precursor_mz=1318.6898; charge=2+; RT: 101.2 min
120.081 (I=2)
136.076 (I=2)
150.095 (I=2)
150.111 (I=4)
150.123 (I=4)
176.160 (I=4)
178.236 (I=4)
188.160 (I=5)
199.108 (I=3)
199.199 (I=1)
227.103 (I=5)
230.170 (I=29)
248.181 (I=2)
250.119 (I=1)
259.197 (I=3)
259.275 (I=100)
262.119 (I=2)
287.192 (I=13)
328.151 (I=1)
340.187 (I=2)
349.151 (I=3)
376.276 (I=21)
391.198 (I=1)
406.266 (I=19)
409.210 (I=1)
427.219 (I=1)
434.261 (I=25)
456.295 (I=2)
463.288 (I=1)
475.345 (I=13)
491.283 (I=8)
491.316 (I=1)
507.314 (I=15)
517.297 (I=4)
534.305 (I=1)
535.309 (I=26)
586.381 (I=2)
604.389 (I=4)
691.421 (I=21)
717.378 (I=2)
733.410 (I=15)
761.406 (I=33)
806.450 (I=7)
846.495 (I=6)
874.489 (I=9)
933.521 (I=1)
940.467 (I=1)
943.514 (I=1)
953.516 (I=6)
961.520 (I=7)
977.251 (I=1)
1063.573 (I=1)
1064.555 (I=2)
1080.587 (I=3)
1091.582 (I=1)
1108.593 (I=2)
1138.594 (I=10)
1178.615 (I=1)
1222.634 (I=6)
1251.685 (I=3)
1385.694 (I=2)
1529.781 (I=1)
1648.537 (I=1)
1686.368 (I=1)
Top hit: [+229.1629]-GFTPEISFNYLGQFDSEVK[+229.1629], probability 99%
PTMs: a TMT 6/10/11-plex tag on the N-terminus and a TMT 6/10/11-plex tag on K19
Elemental formula: C117[13C]8H184N24[15N]2O36
Calculated monoisotopic mass: 2635.3576 Da
Precursor mass error: +2.8 ppm
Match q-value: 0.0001
Organism: Bacillus subtilis
Observed mass: 2635.365 Da
Order taken from the database: P4-E5, G12-Q13
Fragment ions:
120.081 (I=2) imm. F
136.076 (I=2) imm. Y
150.095 (I=2) unknown
150.111 (I=4) unknown
150.123 (I=4) unknown
176.160 (I=4) unknown
178.236 (I=4) unknown
188.160 (I=5) unknown
199.108 (I=3) int. TP
199.199 (I=1) unknown
227.103 (I=5) int. PE
230.170 (I=29) intact tag
248.181 (I=2) unknown
250.119 (I=1) unknown
259.197 (I=3) a_1
259.275 (I=100) unknown
262.119 (I=2) int. FN
287.192 (I=13) b_1
328.151 (I=1) int. TPE
340.187 (I=2) int. PEI
349.151 (I=3) int. SFN
376.276 (I=21) y_1
391.198 (I=1) int. NYL
406.266 (I=19) a_2
409.210 (I=1) unknown
427.219 (I=1) int. PEIS
434.261 (I=25) b_2
456.295 (I=2) unknown
463.288 (I=1) unknown
475.345 (I=13) y_2
491.283 (I=8) unknown
491.316 (I=1) unknown
507.314 (I=15) a_3
517.297 (I=4) b_3-H2O
534.305 (I=1) unknown
535.309 (I=26) b_3
586.381 (I=2) y_3-H2O
604.389 (I=4) y_3
691.421 (I=21) y_4
717.378 (I=2) unknown
733.410 (I=15) a_5
761.406 (I=33) b_5
806.450 (I=7) y_5
846.495 (I=6) a_6
874.489 (I=9) b_6
933.521 (I=1) a_7
940.467 (I=1) unknown
943.514 (I=1) b_7-H2O
953.516 (I=6) y_6
961.520 (I=7) b_7
977.251 (I=1) unknown
1063.573 (I=1) y_7-H2O
1064.555 (I=2) y_7-NH3
1080.587 (I=3) unknown
1091.582 (I=1) unknown
1108.593 (I=2) b_8
1138.594 (I=10) y_8
1178.615 (I=1) unknown
1222.634 (I=6) b_9
1251.685 (I=3) y_9
1385.694 (I=2) b_10
1529.781 (I=1) unknown
1648.537 (I=1) unknown
1686.368 (I=1) unknown

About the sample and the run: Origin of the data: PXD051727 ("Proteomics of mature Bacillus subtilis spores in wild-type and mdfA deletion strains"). Species sampled: Bacillus subtilis PY79. Recorded for this sample: strain: PY79; material: mature spores; extract: high pH reversed-phase peptide fraction; fraction: 5. The protein sample was treated with trypsin for digestion. The instrument was Orbitrap Fusion.